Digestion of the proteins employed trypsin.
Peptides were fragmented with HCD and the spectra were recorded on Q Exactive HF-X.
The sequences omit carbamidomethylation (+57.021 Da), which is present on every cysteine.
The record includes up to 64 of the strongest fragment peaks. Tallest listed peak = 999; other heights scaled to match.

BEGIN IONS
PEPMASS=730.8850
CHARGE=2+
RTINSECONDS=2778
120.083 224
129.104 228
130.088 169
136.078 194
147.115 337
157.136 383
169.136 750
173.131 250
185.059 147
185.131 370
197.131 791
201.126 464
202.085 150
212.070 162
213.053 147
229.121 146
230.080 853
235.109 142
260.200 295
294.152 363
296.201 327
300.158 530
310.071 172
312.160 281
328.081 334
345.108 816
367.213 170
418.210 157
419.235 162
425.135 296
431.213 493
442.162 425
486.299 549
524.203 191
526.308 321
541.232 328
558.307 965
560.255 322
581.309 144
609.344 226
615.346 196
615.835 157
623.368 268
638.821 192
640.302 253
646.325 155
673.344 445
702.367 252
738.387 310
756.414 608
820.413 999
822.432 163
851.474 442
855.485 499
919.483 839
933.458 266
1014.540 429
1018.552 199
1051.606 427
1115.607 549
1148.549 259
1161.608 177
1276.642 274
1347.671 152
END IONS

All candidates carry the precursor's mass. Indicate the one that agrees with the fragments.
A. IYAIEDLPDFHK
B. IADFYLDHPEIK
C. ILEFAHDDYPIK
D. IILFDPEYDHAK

B
Compare the matched b and y ions: 3 for A, 13 for B, 3 for C and 2 for D.

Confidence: confident
Fragment ions: 486.299 y4, 300.158 b3, 851.474 y7, 1014.540 y8, 157.136 a2, 185.131 b2, 147.115 y1, 738.387 y6, 260.200 y2, 1276.642 y10, 129.104 y1-H2O, 120.083 imm(F), 136.078 imm(Y), 638.821 y10²⁺, 1161.608 y9, 130.088 y1-NH3, 1347.671 y11, 581.309 y9²⁺
Another precursor seems to contribute: DNDPVVFLEHM[Oxidation]K/2 at m/z 730.36, with 230.080 b2, 294.152 y2, 345.108 b3, 431.213 y3, 442.162 b4, 541.232 b5, 560.255 y4, 640.302 b6, 673.344 y5, 820.413 y6, 919.483 y7, 1018.552 y8, 1115.607 y9